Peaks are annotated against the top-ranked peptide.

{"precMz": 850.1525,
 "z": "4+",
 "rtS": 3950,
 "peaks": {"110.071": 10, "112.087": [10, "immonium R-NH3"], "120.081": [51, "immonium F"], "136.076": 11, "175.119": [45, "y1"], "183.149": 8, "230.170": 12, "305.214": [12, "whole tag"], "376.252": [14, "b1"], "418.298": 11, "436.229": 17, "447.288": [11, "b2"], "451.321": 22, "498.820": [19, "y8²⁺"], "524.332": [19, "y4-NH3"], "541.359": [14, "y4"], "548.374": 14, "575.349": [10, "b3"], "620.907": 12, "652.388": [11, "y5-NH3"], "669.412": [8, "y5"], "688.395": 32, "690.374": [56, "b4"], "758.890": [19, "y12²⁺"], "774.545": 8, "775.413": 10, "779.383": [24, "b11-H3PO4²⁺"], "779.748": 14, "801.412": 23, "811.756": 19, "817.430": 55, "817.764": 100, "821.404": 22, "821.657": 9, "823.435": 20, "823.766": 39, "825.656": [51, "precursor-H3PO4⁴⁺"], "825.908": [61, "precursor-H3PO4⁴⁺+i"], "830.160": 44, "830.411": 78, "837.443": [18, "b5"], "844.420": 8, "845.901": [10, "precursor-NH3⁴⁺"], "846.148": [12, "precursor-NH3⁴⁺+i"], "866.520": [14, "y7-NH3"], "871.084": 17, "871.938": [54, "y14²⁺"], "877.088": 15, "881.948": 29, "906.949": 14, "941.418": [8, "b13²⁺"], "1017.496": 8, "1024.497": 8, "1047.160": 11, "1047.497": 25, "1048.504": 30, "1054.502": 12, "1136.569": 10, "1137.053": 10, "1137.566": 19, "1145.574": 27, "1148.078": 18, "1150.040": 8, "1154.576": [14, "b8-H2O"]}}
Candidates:
* (+304.21)-AAQDFFSTC(+57.02)RS(+79.97)PEAC(+57.02)C(+57.02)ELTLQPLRR | 85%
Modified residues: a TMTpro tag on the N-terminus, carbamidomethylation on C9, phosphorylation on S11, carbamidomethylation on C15 and carbamidomethylation on C16
Calculated mass: 3396.5739 Da
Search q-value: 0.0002
Source protein: Uroporphyrinogen decarboxylase (UROD, P06132)
Taxon: Homo sapiens
Measured neutral mass: 3396.581 Da
Order not shown by the fragments: F6-S11, P12-E13, A14-E17, L18-L20, P22-R24

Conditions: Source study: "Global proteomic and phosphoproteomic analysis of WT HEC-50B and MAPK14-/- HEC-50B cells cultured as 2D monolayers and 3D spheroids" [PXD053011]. The sample material stems from Homo sapiens. The sample: strain: HEC-50B; material: cells; time: 12 days culture; extract: phosphopeptides (Fe-NTA enrichment); mixed conditions: wild type and MAPK14 knockout, 2D monolayer and 3D spheroid; fraction: 4. Digestion: trypsin. Instrument: Orbitrap Exploris 480 (fragmentation by HCD).